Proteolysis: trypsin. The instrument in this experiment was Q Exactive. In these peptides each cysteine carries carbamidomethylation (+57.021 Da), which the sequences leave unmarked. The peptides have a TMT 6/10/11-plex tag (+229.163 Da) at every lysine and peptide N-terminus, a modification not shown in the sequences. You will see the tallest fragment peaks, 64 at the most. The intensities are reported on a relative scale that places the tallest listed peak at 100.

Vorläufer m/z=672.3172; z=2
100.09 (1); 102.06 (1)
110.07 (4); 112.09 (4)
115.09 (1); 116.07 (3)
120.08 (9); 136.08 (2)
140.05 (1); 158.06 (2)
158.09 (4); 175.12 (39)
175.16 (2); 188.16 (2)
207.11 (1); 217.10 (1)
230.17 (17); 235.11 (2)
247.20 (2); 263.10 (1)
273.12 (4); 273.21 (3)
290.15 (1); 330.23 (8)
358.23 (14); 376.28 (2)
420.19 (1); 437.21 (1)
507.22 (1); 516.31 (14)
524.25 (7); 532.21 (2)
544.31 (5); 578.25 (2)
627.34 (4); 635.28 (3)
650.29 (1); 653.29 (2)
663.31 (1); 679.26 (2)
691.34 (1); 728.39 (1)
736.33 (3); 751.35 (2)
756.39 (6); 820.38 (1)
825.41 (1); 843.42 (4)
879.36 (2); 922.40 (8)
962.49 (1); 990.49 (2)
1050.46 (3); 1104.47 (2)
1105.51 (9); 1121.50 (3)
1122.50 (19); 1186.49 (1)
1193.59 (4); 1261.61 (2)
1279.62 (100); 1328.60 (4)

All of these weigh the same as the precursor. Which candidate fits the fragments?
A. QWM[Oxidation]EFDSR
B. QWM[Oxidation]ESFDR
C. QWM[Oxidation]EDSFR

B, QWM[Oxidation]ESFDR.

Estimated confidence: confident
Interpreted peaks: 175.12: y1, 290.15: y2, 437.21: y3, 524.25: y4, 653.29: y5, 358.23: b1, 544.31: b2, 691.34: b3, 820.38: b4, 158.09: y1-NH3, 273.12: y2-NH3, 420.19: y3-NH3, 507.22: y4-NH3, 635.28: y5-H2O, 736.33: y6-CH4SO, 922.40: y7-CH4SO, 627.34: b3-CH4SO, 756.39: b4-CH4SO, 843.42: b5-CH4SO, 990.49: b6-CH4SO, 1105.51: b7-CH4SO, 330.23: a1, 516.31: a2, 663.31: precursor-H2O^2, 102.06: imm E, 112.09: imm R-NH3, 120.08: imm F, 230.17: tag ion